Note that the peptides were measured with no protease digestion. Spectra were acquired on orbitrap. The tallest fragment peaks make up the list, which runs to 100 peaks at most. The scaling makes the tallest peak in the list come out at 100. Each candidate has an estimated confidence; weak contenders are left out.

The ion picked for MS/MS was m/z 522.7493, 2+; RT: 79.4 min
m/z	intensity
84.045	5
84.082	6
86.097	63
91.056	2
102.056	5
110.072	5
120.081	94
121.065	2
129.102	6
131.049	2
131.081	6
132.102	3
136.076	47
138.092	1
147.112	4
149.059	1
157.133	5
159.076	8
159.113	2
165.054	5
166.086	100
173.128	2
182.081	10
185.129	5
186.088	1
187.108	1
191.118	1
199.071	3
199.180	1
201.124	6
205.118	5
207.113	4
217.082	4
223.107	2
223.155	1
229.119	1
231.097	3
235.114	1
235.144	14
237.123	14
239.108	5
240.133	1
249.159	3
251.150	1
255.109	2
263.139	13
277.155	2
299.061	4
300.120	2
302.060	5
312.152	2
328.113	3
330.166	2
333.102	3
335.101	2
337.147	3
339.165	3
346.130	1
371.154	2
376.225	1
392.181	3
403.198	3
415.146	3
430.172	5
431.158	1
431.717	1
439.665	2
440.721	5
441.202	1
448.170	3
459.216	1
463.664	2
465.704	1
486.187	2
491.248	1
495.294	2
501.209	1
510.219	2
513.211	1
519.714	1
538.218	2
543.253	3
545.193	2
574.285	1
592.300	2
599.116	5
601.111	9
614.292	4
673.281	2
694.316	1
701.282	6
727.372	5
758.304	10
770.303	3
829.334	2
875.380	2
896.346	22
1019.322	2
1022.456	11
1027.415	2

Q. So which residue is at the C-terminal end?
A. F = phenylalanine.

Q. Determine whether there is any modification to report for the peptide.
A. None to report.

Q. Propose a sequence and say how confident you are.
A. VYIDTESAF, probability 99%

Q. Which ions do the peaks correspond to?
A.
- y1, 166.09
- y2, 237.12
- b2, 263.14
- b3, 376.23
- b4, 491.25
- b5, 592.30
- b5-H2O, 574.29
- a2, 235.14
- SA-CO internal, 131.08
- SA internal, 159.08
- DT-H2O internal, 199.07
- ID-CO internal, 201.12
- DT internal, 217.08
- ID internal, 229.12
- TE internal, 231.10
- YI-CO internal, 249.16
- YI internal, 277.16
- IDT internal, 330.17
- YID internal, 392.18
- imm E-H2O, 84.05
- imm L/I, 86.10
- imm E, 102.06
- imm F, 120.08
- imm Y, 136.08

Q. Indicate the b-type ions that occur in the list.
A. b2, b3, b4 and b5.

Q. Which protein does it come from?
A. DNA repair protein RAD51 homolog 2 (RAD51B, O15315), residues 139 to 147.